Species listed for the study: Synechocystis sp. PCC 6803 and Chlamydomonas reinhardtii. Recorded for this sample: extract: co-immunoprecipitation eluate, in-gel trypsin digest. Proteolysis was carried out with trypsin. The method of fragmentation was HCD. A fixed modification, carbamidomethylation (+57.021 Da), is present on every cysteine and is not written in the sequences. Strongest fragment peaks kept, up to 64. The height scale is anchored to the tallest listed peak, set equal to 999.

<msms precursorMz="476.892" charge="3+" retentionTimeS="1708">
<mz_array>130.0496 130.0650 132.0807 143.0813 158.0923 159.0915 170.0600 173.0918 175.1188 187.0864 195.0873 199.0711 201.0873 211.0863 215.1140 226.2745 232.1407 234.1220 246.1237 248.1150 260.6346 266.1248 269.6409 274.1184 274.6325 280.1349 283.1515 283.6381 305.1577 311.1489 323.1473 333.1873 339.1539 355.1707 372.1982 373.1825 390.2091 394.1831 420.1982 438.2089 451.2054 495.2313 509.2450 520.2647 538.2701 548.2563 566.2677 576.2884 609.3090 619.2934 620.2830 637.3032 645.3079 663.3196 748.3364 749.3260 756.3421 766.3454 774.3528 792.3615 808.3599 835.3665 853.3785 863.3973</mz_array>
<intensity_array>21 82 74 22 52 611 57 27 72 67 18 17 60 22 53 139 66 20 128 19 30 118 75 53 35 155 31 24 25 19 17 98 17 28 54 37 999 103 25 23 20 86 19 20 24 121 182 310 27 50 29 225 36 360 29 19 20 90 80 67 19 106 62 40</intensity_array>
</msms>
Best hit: AGHQTAAESWGTGR
Probability correct: 99%
Mods: none
Share of listed intensity explained: 85%
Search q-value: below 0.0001
Stretches of unproven order: A1-H3
Peak assignments: 143.0813 int AA, 158.0923 y1-NH3, 159.0915 immonium W, 173.0918 int TA, 175.1188 y1, 195.0873 int GH, 201.0873 int AE, 215.1140 y2-NH3, 232.1407 y2, 246.1237 int SW-CO, 266.1248 b3, 274.1184 int SW, 274.6325 b6-H2O++, 280.1349 y5-NH3++, 283.6381 b6++, 323.1473 int GHQ, 333.1873 y3, 372.1982 y4-H2O, 373.1825 y4-NH3, 390.2091 y4, 394.1831 b4, 438.2089 int HQTA, 495.2313 b5, 509.2450 y10-H2O++, 538.2701 a6, 548.2563 b6-H2O, 566.2677 b6, 576.2884 y5, 609.3090 a7, 619.2934 b7-H2O, 620.2830 b7-NH3, 637.3032 b7, 645.3079 y6-H2O, 663.3196 y6, 748.3364 b8-H2O, 749.3260 b8-NH3, 766.3454 b8, 774.3528 y7-H2O, 792.3615 y7, 835.3665 b9-H2O, 853.3785 b9, 863.3973 y8